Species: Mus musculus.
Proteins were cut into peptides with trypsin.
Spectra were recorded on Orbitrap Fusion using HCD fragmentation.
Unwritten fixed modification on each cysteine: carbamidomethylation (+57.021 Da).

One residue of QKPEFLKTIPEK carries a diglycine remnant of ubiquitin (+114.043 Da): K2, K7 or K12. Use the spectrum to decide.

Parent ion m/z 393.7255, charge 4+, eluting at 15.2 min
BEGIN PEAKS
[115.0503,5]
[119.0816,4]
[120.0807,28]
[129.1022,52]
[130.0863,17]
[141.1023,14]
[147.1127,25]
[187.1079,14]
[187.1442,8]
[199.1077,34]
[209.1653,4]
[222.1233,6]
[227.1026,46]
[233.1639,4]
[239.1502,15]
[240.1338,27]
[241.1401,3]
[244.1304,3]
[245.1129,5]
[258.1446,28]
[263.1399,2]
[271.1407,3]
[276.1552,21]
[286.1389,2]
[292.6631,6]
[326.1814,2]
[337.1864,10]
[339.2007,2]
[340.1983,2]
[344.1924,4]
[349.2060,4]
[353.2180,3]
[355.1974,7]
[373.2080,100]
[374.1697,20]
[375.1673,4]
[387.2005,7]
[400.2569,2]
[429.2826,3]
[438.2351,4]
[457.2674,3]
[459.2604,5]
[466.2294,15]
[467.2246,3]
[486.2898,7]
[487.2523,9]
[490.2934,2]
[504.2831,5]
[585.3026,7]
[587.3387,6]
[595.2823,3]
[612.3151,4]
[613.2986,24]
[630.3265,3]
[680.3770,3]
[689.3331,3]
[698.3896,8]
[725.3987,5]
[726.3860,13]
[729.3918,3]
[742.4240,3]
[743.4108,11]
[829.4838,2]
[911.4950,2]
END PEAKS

Compatible with b5 at 630.3265, b6 at 743.4108 and y6 at 829.4838: K7. Not compatible: K2. The evidence from y1 at 147.1127, y2 at 276.1552 and y3 at 373.2080 fits K7 and not K12. It sits on K7: QKPEFLK(gg)TIPEK.

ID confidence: 0.99
Peak annotations: 147.1127 is y1, 276.1552 is y2, 373.2080 is y3, 187.1079 is y3(2+), 486.2898 is y4, 587.3387 is y5, 829.4838 is y6, 630.3265 is b5, 743.4108 is b6, 129.1022 is y1-18, 130.0863 is y1-17, 258.1446 is y2-18, 355.1974 is y3-18, 239.1502 is b2-18, 240.1338 is b2-17, 120.0807 is b2-18(2+), 337.1864 is b3-17, 466.2294 is b4-17, 612.3151 is b5-18, 613.2986 is b5-17, 725.3987 is b6-18, 726.3860 is b6-17, 199.1077 is int PE-28, 227.1026 is int PE, 326.1814 is int K(gg)T-18, 344.1924 is int K(gg)T, 374.1697 is int PEF, 487.2523 is int PEFL, 729.3918 is int PEFLK(gg)